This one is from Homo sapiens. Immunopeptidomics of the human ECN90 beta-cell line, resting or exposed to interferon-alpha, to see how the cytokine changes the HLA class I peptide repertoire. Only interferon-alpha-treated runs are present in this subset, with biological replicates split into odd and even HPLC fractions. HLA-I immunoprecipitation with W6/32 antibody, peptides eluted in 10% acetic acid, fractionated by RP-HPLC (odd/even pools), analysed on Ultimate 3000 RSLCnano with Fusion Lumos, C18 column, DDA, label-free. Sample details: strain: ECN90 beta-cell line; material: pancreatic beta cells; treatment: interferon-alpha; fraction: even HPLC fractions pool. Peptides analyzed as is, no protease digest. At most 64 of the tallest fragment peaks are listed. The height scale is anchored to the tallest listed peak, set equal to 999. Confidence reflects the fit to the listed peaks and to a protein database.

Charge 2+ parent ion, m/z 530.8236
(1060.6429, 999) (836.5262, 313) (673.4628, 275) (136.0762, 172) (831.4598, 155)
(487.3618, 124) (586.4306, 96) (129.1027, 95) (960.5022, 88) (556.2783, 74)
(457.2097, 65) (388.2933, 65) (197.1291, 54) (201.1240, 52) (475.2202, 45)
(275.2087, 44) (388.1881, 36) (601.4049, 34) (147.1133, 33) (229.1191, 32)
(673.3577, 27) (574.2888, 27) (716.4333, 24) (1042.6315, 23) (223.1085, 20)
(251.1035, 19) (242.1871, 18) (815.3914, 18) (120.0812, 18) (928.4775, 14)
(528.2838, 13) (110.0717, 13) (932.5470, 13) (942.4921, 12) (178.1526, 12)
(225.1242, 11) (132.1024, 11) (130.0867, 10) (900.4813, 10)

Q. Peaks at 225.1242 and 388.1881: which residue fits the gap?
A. A residue mass of 163.0633, that of tyrosine (Y), matches the observed gap of 163.0639.

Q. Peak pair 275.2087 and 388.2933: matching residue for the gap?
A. Gap of 113.0846 observed, consistent with residue mass 113.0841 for leucine or isoleucine (L/I).

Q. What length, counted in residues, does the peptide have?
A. The peptide has 9 residues.

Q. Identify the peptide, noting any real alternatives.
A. [Gln->pyro-Glu]-QIYSVVLKK (confidence 0.99)

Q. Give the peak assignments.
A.
- 147.1133: y1
- 275.2087: y2
- 388.2933: y3
- 487.3618: y4
- 586.4306: y5
- 673.4628: y6
- 836.5262: y7
- 225.1242: b2
- 388.1881: b3
- 475.2202: b4
- 574.2888: b5
- 673.3577: b6
- 129.1027: y1-H2O
- 130.0867: y1-NH3
- 457.2097: b4-H2O
- 556.2783: b5-H2O
- 197.1291: a2
- 1060.6429: precursor
- 223.1085: int. YS-CO
- 242.1871: int. LK
- 251.1035: int. YS
- 136.0762: imm Y

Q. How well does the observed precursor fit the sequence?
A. By calculation the m/z is 530.8237, which means an error of -0.2 ppm.